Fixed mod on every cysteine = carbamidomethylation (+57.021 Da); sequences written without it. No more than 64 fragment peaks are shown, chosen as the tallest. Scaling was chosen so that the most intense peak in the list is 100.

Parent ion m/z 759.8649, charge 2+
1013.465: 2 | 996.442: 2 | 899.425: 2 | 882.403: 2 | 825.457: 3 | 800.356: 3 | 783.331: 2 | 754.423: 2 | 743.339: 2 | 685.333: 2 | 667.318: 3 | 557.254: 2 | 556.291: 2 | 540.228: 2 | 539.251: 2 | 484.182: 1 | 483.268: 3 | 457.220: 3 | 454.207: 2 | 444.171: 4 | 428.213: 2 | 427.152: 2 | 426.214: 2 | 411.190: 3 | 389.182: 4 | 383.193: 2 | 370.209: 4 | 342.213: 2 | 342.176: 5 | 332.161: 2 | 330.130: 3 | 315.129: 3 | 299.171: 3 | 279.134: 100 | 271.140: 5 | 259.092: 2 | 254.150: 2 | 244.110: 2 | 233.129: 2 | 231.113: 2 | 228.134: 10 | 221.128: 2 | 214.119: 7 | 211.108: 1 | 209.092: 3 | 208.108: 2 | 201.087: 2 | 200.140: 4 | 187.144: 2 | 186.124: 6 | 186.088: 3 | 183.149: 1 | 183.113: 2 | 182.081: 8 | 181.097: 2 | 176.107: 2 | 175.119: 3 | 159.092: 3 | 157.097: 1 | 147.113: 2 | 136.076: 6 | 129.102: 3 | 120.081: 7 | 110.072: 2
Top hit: LNAEEWGVNVQPY, 99%
Elemental formula: C69H99N17O22 | Monoisotopic mass: 1517.7151 Da | Error: +0.1 ppm | Backbone bonds with an ion: 10 of 12 | Precursor neutral mass: 1517.715 Da | Residues whose order the peaks leave open: L1-N2, V10-Q11
Fragment annotation: GV-CO internal (129.102); imm. Y (136.076); GV internal (157.097); imm. W (159.092); y1 (182.081); NA internal (186.088); VN-CO internal (186.124); a2 (200.140); AE internal (201.087); b2-NH3 (211.108); VN internal (214.119); b2 (228.134); WG internal (244.110); EE internal (259.092); GVN internal (271.140); y2 (279.134); b3 (299.171); NAE internal (315.129); AEE internal (330.130); NVQ internal (342.176); GVNV internal (370.209); y3-H2O (389.182); b4-NH3 (411.190); b4 (428.213); NAEE internal (444.171); WGVN internal (457.220); b5-H2O (539.251); b5-NH3 (540.228); b5 (557.254); b6 (743.339); b7-NH3 (783.331); b7 (800.356); b8-NH3 (882.403); b8 (899.425); b9-NH3 (996.442); b9 (1013.465)

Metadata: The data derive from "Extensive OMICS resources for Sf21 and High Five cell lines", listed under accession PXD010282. Organisms in this study: Spodoptera frugiperda and Trichoplusia ni. Recorded for this sample: strain: Sf21; material: cells; extract: tryptic peptides, high pH reversed-phase prefractionated; method: MaxQuant Andromeda peak list, HCD FTMS. Peptides were produced with trypsin as the protease. The software merged each recognised isotope cluster into one peak at charge 1.